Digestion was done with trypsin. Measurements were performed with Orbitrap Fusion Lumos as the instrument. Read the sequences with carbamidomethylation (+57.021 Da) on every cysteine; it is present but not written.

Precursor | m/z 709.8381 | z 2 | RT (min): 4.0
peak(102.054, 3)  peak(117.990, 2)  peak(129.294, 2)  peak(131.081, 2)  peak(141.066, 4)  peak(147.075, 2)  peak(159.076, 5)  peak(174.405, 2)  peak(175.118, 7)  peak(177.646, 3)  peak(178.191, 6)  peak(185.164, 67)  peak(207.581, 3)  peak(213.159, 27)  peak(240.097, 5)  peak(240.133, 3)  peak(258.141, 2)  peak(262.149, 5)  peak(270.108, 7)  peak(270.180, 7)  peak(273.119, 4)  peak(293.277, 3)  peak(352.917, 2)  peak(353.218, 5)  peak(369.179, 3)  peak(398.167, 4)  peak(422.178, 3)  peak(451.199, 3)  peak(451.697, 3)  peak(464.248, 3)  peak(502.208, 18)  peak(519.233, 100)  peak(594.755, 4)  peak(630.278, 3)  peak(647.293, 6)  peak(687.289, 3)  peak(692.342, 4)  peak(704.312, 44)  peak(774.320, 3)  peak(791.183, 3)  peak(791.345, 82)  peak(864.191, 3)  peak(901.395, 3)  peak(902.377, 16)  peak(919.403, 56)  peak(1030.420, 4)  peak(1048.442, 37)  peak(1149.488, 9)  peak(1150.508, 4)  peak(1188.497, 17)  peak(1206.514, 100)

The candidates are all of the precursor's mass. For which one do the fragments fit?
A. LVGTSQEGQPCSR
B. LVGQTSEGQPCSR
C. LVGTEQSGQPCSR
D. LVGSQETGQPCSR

Option C: LVGTEQSGQPCSR. Totals of matched b and y ions: 11 for A, 10 for B, 13 for C and 10 for D.

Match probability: 0.99
Explained peaks: 175.118 y1, 262.149 y2, 422.178 y3, 519.233 y4, 647.293 y5, 704.312 y6, 791.345 y7, 919.403 y8, 1048.442 y9, 1149.488 y10, 1206.514 y11, 213.159 b2, 270.180 b3, 502.208 y4-NH3, 687.289 y6-NH3, 774.320 y7-NH3, 901.395 y8-H2O, 902.377 y8-NH3, 451.199 y8-H2O++, 451.697 y8-NH3++, 1188.497 y11-H2O, 594.755 y11-H2O++, 353.218 b4-H2O, 185.164 a2, 131.081 int. GT-CO, 141.066 int. GT-H2O, 159.076 int. GT, 273.119 int. QSG, 102.054 Imm-E